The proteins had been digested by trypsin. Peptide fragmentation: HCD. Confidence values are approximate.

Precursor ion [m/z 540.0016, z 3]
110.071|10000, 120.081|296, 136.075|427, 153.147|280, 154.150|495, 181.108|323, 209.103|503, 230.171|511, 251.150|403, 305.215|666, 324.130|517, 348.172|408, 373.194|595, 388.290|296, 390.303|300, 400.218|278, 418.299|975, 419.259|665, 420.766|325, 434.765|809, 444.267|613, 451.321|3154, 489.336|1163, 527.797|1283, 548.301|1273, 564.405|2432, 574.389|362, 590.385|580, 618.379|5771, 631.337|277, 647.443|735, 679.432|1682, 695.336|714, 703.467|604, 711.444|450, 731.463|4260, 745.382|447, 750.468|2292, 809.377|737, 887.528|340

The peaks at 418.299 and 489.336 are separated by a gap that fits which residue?
Between the peaks lies a gap of 71.037, matching alanine (A), for which the residue mass is 71.037.

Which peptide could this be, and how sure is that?
(tmtpro)-LAELHADLK(tmtpro) (confident, 99%)

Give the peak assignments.
y1 +K(tmtpro) at 451.321; y2 +L at 564.405; y3 +D at 679.432; y4 +A at 750.468; y5 +H at 887.528; y5++ at 444.267; b1 +(tmtpro)-L at 418.299; b2 +A at 489.336; b3 +E at 618.379; b4 +L at 731.463; b5++ +H at 434.765; b7++ +AD at 527.797; a1 at 390.303; a3 at 590.385; a4 at 703.467; int HA-CO at 181.108; int HA at 209.103; int LH at 251.150; int HAD at 324.130; imm H at 110.071; cleaved tag at 305.215

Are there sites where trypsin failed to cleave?
No.

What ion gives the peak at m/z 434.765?
m/z 434.765 is assigned as b5++, that is, the first 5 residues (LAELH), charge 2+.